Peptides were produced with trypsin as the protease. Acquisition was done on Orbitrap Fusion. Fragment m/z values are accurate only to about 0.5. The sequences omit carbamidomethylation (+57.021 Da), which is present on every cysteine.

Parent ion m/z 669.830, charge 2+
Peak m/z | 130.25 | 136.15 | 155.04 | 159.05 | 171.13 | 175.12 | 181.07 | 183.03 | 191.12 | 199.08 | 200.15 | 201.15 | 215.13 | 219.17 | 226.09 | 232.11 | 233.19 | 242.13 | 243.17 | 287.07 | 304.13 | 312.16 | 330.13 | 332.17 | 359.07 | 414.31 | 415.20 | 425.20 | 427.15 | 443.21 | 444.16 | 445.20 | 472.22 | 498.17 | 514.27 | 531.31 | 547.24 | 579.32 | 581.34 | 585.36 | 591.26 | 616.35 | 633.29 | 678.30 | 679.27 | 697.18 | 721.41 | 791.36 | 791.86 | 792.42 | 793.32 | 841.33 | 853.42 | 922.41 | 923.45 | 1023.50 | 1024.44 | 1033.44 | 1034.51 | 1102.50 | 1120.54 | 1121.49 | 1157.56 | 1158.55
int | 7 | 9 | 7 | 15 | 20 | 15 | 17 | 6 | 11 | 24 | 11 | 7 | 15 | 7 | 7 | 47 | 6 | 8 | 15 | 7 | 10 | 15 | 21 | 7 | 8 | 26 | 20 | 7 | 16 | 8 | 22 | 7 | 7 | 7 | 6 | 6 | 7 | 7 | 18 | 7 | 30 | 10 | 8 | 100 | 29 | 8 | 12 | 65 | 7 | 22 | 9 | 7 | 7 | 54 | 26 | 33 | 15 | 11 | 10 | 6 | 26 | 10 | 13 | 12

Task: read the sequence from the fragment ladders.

The precursor sits at m/z 669.830 with charge 2+, so the neutral mass is 1337.645 Da.

y ladder as read from the C-terminus, with water plus a proton (19.018) as the base:
y1 175.12: +156.10 = R
y2 232.11: +56.99 = G
y4 444.16: +212.05 = tentatively D + P, or L/I + V, order unknown
y5 591.26: +147.10 = F
y6 678.30: +87.04 = S
y7 791.36: +113.06 = L/I
y8 922.41: +131.05 = M
y9 1023.50: +101.09 = T
y10 1120.54: +97.04 = P
Gap from the last y ion to MH+: 218.11 = tentatively A + F, or A + M(+15.99), or M + S, order unknown

Partial sequence: <gap 218.11>PTMLSF<gap 212.05>GR. Mass does not tell L from I, so L stands for either.

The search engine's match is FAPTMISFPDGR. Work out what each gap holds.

218.11 = FA (calculated 218.106)
212.05 = PD (calculated 212.080)
Whole peptide: calculated 1337.644 Da, measured 1337.645.

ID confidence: firm, 99%
Matched peaks:
mz,ion
175.12,y_1
191.12,a_2
215.13,y_2-NH3
219.17,b_2
232.11,y_2
330.13,y_3-NH3
427.15,y_4-NH3
444.16,y_4
445.20,y_4 13C
591.26,y_5
633.29,a_6
678.30,y_6
679.27,y_6 13C
791.36,y_7
922.41,y_8
923.45,y_8 13C
1023.50,y_9
1024.44,y_9 13C
1102.50,y_10-H2O
1120.54,y_10
1121.49,y_10 13C